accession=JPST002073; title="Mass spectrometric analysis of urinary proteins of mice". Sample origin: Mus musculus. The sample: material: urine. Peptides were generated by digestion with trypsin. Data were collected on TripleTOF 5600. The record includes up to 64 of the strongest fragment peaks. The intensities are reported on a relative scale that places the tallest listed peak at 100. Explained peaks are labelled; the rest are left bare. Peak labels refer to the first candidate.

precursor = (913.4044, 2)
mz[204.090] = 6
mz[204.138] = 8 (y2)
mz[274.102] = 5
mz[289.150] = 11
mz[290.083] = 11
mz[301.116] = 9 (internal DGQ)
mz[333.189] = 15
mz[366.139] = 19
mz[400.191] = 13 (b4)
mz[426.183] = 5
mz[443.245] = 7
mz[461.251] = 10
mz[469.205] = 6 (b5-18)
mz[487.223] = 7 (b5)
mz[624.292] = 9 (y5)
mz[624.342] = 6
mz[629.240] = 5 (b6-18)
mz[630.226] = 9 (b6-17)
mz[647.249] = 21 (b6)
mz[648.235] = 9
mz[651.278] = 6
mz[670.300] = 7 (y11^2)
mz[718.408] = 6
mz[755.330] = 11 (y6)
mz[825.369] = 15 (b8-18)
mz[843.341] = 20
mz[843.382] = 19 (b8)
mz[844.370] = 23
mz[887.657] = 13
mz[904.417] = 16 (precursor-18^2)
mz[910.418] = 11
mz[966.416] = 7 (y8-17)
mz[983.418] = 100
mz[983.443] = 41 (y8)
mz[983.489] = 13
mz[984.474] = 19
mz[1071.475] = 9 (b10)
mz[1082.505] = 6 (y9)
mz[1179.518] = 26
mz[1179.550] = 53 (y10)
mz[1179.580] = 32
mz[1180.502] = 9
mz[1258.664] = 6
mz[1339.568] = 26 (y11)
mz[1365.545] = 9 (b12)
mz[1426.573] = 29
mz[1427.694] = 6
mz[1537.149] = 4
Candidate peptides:
* VDGQSC(+57.02)PVPMMYQEGK | high, 99%
Chemical formula: C76H120N20O26S3
Mass error: +5.3 ppm
Explained intensity: 42%
Bonds covered: 9 of 15
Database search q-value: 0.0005
Neutral mass: 1824.794 Da